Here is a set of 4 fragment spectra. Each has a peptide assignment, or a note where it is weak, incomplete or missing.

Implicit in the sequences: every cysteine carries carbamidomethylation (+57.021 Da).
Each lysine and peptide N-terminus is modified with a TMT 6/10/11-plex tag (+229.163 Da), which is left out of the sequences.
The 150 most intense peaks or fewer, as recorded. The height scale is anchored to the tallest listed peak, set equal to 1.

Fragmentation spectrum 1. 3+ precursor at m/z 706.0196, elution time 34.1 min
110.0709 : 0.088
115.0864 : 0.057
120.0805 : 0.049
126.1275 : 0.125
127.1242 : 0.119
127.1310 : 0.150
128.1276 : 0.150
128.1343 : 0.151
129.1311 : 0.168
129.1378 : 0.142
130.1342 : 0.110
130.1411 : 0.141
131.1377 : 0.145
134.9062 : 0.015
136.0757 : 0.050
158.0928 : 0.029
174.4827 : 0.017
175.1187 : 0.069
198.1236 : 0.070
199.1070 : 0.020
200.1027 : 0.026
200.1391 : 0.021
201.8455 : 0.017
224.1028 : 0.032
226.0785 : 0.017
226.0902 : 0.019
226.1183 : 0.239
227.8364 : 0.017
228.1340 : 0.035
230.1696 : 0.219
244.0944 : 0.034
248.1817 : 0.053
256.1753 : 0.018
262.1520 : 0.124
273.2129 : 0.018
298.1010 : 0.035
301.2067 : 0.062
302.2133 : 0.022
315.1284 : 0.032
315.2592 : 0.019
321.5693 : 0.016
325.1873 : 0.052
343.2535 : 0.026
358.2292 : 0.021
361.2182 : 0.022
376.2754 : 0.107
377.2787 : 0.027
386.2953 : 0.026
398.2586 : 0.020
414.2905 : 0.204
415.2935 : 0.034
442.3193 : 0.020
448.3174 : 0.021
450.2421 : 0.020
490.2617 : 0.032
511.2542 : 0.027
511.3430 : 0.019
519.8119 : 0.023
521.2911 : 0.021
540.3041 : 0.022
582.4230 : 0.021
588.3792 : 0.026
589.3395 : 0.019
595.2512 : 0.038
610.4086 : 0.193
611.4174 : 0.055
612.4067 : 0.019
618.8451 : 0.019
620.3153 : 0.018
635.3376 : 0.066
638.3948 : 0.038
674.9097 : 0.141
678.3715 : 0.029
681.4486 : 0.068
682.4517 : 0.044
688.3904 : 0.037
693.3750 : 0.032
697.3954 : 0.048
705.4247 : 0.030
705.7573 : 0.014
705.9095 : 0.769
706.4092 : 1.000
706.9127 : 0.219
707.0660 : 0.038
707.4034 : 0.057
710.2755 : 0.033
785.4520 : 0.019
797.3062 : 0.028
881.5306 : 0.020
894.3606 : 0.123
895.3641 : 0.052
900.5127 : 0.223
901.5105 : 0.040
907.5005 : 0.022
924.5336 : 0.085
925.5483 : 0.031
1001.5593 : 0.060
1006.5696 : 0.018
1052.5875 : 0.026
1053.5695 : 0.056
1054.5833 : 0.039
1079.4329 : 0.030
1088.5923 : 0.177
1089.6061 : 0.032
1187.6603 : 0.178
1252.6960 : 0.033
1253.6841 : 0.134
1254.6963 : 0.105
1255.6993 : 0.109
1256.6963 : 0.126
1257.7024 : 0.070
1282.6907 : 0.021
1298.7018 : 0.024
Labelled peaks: {"175.12": "y1", "262.15": "y2", "595.25": "y4", "710.28": "y5", "797.31": "y6", "894.36": "y7", "1079.43": "y9", "301.21": "b1", "414.29": "b2", "511.34": "b3", "610.41": "b4", "681.45": "b5", "924.53": "b7", "158.09": "y1-NH3", "907.50": "b7-NH3", "273.21": "a1", "386.30": "a2", "315.13": "int(AQD)", "511.25": "int(PVAQD)", "230.17": "intact tag", "126.13": "reporter ion", "127.12": "reporter ion", "127.13": "reporter ion", "128.13": "reporter ion", "128.13": "reporter ion", "129.13": "reporter ion", "129.14": "reporter ion", "130.13": "reporter ion", "130.14": "reporter ion", "131.14": "reporter ion", "302.21": "b1 isotope", "415.29": "b2 isotope", "611.42": "b4 isotope", "682.45": "b5 isotope", "895.36": "y7 isotope"}
Best hit: AIPVAQDLNAPSDW(+31.99)DSR
How sure: probable
Error: -3.1 ppm | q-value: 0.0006 | Order not shown by the fragments: Q6-D7, N9-A10, W14-D15

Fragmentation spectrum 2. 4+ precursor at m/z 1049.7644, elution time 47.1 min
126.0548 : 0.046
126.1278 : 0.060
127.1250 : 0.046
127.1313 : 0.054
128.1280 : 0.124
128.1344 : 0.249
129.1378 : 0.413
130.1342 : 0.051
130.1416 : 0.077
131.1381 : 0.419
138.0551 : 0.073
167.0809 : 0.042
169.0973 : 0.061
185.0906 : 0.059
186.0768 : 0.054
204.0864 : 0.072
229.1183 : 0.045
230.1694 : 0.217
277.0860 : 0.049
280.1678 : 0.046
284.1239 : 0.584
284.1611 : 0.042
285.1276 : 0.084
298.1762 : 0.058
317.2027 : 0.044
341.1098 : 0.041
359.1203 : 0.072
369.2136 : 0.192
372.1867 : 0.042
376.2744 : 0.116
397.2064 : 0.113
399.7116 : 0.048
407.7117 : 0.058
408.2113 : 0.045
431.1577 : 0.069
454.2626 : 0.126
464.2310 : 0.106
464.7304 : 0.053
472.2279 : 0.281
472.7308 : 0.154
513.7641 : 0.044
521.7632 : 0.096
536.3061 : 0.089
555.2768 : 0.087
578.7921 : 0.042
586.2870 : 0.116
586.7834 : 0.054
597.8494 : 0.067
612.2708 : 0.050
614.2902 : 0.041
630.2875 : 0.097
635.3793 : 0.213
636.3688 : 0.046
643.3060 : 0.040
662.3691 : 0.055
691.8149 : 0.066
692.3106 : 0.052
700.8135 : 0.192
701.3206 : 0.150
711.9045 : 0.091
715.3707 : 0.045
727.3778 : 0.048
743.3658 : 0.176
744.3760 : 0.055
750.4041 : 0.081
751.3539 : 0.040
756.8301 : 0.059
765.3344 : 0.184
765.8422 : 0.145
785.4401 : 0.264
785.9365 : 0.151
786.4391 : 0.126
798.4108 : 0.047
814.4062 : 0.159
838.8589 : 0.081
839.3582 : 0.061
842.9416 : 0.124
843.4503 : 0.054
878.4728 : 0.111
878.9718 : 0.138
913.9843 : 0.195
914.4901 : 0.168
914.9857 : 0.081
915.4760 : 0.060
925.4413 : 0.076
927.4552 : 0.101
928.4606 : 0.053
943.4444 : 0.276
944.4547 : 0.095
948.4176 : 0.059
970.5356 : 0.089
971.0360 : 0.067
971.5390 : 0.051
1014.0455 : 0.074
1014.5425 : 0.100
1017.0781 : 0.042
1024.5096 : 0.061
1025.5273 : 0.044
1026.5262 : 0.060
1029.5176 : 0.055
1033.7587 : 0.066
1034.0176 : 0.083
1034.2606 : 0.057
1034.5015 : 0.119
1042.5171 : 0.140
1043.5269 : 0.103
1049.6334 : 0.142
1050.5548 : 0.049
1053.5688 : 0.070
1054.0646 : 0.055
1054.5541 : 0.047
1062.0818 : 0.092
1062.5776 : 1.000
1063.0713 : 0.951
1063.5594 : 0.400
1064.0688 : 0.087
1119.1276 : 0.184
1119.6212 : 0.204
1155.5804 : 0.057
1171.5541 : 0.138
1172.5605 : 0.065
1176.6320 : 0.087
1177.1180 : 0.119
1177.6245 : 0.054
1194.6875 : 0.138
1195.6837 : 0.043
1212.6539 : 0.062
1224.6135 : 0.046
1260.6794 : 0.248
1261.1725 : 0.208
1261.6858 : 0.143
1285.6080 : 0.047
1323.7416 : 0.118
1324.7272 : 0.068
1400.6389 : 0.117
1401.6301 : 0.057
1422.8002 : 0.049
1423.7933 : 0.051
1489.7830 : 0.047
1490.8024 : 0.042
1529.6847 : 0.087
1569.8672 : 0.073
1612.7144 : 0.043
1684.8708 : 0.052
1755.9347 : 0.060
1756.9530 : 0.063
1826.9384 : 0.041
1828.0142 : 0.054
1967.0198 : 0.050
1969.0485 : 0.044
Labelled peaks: {"376.27": "y1", "536.31": "y2", "635.38": "y3", "750.40": "y4", "1194.69": "y6", "597.85": "y6^2", "1323.74": "y7", "662.37": "y7^2", "1422.80": "y8", "711.90": "y8^2", "1569.87": "y9", "785.44": "y9^2", "1684.87": "y10", "842.94": "y10^2", "1755.93": "y11", "878.47": "y11^2", "1826.94": "y12", "913.98": "y12^2", "970.54": "y13^2", "1014.05": "y14^2", "1062.58": "y15^2", "1119.13": "y16^2", "1176.63": "y17^2", "1260.68": "y19^2", "317.20": "b1", "630.29": "b3", "743.37": "b4", "372.19": "b4^2", "814.41": "b5", "407.71": "b5^2", "943.44": "b6", "472.23": "b6^2", "1042.52": "b7", "521.76": "b7^2", "1171.55": "b8", "586.29": "b8^2", "1285.61": "b9", "643.31": "b9^2", "1400.64": "b10", "700.81": "b10^2", "1529.68": "b11", "765.33": "b11^2", "838.86": "b12^2", "1053.57": "y15-H2O^2", "612.27": "b3-H2O", "925.44": "b6-H2O", "1024.51": "b7-H2O", "691.81": "b10-H2O^2", "756.83": "b11-NH3^2", "1612.71": "b12-CH4SO", "715.37": "a4", "167.08": "int(PS-H2O)", "169.10": "int(PA)", "185.09": "int(PS)", "229.12": "int(EV)", "277.09": "int(EM(+15.99))", "280.17": "int(LPS-H2O)", "284.12": "int(PAD)", "298.18": "int(LPS)", "341.11": "int(END-H2O)", "359.12": "int(END)", "369.21": "int(PSLA)", "397.21": "int(PADL)", "431.16": "int(M(+15.99)PAD)", "555.28": "int(PSLAAD)", "230.17": "intact tag", "126.13": "reporter ion", "127.13": "reporter ion", "127.13": "reporter ion", "128.13": "reporter ion", "128.13": "reporter ion", "129.14": "reporter ion", "130.13": "reporter ion", "130.14": "reporter ion", "131.14": "reporter ion", "285.13": "int(PAD) isotope", "408.21": "b5^2 isotope", "472.73": "b6^2 isotope", "586.78": "b8^2 isotope", "692.31": "b10-H2O^2 isotope", "701.32": "b10^2 isotope", "744.38": "b4 isotope", "765.84": "b11^2 isotope", "785.94": "y9^2 isotope", "786.44": "y9^2 2nd isotope", "839.36": "b12^2 isotope", "843.45": "y10^2 isotope", "878.97": "y11^2 isotope", "914.49": "y12^2 isotope", "914.99": "y12^2 2nd isotope", "944.45": "b6 isotope", "971.04": "y13^2 isotope", "971.54": "y13^2 2nd isotope", "1014.54": "y14^2 isotope", "1043.53": "b7 isotope", "1054.06": "y15-H2O^2 isotope", "1063.07": "y15^2 isotope", "1119.62": "y16^2 isotope", "1172.56": "b8 isotope", "1195.68": "y6 isotope", "1261.17": "y19^2 isotope", "1401.63": "b10 isotope", "1423.79": "y8 isotope", "1756.95": "y11 isotope"}
Best hit: SH(+15.99)CIAEVENDEM(+15.99)PADLPSLAADFVESKDVCK
How sure: likely

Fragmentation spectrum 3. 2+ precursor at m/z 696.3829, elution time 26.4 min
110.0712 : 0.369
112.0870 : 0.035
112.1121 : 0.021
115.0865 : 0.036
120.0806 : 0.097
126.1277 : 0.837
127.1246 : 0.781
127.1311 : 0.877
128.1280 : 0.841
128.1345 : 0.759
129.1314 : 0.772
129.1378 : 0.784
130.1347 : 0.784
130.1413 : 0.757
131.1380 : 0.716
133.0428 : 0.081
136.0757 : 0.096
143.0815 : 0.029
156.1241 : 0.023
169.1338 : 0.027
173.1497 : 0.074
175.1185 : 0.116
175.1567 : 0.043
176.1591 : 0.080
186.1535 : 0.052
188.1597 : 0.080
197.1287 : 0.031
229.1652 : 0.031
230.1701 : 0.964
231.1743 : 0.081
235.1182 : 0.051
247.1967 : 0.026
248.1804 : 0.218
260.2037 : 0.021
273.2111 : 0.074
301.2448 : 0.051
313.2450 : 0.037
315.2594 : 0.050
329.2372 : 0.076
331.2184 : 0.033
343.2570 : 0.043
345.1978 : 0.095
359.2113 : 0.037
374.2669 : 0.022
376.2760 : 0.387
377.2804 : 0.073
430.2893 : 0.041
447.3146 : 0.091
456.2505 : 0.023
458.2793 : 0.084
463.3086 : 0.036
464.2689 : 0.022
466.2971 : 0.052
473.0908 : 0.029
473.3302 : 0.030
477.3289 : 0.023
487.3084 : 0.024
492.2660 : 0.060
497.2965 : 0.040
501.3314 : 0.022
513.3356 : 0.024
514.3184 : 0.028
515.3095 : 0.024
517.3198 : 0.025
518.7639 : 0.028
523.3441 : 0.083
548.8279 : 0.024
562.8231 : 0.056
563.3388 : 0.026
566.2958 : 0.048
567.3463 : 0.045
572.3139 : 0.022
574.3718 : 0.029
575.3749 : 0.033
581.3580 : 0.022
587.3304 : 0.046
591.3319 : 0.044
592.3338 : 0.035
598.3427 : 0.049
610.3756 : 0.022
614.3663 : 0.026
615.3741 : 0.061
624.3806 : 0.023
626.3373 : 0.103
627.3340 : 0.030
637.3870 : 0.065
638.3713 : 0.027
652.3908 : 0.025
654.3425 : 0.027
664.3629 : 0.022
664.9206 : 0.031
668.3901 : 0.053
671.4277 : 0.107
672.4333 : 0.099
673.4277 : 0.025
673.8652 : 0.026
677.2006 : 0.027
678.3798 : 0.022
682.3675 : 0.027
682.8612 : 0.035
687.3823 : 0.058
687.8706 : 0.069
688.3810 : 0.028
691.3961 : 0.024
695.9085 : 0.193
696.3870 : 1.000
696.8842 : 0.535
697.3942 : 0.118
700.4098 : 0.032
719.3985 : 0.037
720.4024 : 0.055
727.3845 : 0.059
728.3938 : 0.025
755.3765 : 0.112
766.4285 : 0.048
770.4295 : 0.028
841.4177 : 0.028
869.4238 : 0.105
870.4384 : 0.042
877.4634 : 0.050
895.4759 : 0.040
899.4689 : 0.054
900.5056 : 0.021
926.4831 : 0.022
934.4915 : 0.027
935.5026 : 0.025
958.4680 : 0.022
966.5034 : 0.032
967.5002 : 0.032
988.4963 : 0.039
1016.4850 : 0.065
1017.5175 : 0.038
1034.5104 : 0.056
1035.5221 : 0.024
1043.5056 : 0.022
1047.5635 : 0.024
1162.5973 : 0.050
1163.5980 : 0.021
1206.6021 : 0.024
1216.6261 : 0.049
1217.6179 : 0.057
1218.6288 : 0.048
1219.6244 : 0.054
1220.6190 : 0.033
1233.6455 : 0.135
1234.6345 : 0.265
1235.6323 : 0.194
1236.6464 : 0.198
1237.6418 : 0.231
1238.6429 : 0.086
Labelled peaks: {"376.28": "y1", "523.34": "y2", "637.39": "y3", "766.43": "y4", "877.46": "y5", "934.49": "y6", "1047.56": "y7", "345.20": "b1", "458.28": "b2", "515.31": "b3", "626.34": "b4", "755.38": "b5", "869.42": "b6", "1016.49": "b7", "497.30": "b3-H2O", "430.29": "a2", "487.31": "a3", "598.34": "a4", "727.38": "a5", "988.50": "a7", "687.38": "parent-H2O^2", "687.87": "parent-NH3^2", "696.39": "parent^2", "120.08": "immonium F", "230.17": "intact tag", "126.13": "reporter ion", "127.12": "reporter ion", "127.13": "reporter ion", "128.13": "reporter ion", "128.13": "reporter ion", "129.13": "reporter ion", "129.14": "reporter ion", "130.13": "reporter ion", "130.14": "reporter ion", "131.14": "reporter ion", "231.17": "intact tag isotope", "377.28": "y1 isotope", "696.88": "parent^2 isotope", "728.39": "a5 isotope", "935.50": "y6 isotope"}
Best hit: DLGE(-18.01)ENFK
How sure: possible

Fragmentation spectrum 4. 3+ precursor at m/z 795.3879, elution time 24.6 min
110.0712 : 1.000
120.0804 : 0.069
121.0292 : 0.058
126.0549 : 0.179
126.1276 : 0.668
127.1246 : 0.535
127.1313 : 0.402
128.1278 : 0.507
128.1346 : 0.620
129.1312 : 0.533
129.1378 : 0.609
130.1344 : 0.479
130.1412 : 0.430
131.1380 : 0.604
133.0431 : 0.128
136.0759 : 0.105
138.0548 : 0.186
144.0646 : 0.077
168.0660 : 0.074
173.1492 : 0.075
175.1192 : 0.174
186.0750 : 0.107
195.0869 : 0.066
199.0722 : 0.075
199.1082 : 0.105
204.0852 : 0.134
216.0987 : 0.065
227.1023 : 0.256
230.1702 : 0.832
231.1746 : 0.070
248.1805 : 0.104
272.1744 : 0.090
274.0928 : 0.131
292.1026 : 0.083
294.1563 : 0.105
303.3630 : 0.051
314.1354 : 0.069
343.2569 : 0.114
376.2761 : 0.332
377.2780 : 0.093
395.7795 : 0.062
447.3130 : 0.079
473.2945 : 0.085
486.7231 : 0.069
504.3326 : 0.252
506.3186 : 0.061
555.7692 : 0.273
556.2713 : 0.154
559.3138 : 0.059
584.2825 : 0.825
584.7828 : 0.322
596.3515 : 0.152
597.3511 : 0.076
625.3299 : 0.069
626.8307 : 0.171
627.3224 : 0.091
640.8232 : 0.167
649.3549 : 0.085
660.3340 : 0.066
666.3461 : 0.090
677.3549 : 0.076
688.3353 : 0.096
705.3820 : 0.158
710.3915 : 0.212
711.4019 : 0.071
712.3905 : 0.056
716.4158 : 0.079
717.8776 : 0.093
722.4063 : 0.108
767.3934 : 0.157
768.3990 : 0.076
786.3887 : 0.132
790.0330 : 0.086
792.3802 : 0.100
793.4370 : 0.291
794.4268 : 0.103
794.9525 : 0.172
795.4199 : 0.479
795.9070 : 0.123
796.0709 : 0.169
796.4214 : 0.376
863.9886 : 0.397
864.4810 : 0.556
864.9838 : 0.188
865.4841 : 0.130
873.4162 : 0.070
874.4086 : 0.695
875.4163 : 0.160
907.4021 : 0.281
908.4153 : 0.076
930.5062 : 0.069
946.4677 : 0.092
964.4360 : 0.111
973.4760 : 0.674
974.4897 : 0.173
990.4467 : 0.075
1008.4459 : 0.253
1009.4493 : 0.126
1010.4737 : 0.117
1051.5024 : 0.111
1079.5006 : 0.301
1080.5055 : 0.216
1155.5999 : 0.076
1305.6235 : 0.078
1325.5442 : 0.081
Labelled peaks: {"376.28": "y1", "504.33": "y2", "722.41": "y3", "793.44": "y4", "864.48": "y5", "343.26": "b1", "677.35": "b4", "792.38": "b5", "907.40": "b6", "1008.45": "b7", "1079.50": "b8", "705.38": "y3-NH3", "990.45": "b7-H2O", "649.35": "a4", "1051.50": "a8", "314.14": "int(PES)", "133.04": "immonium C(cam)", "230.17": "intact tag", "126.13": "reporter ion", "127.12": "reporter ion", "127.13": "reporter ion", "128.13": "reporter ion", "128.13": "reporter ion", "129.13": "reporter ion", "129.14": "reporter ion", "130.13": "reporter ion", "130.14": "reporter ion", "131.14": "reporter ion", "231.17": "intact tag isotope", "377.28": "y1 isotope", "865.48": "y5 isotope", "1009.45": "b7 isotope", "1080.51": "b8 isotope"}
Best hit: LSCSDDTAPESQAAW(+31.99)QK
How sure: probable
Error: +2.1 ppm | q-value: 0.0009 | Order not shown by the fragments: S2-S4, P9-Q12

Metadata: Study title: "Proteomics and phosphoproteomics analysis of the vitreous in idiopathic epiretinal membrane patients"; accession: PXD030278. Species sampled: Homo sapiens. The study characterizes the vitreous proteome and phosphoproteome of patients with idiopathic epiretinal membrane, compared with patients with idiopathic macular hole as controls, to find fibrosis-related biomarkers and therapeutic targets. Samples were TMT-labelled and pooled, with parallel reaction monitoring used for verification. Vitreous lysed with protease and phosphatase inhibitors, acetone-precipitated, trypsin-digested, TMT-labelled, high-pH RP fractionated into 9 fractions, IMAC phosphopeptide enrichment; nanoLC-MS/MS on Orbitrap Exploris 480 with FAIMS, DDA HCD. Recorded for this sample: material: vitreous humor. Digestion enzyme: trypsin. Fragmentation by HCD; spectra measured on Orbitrap Exploris 480.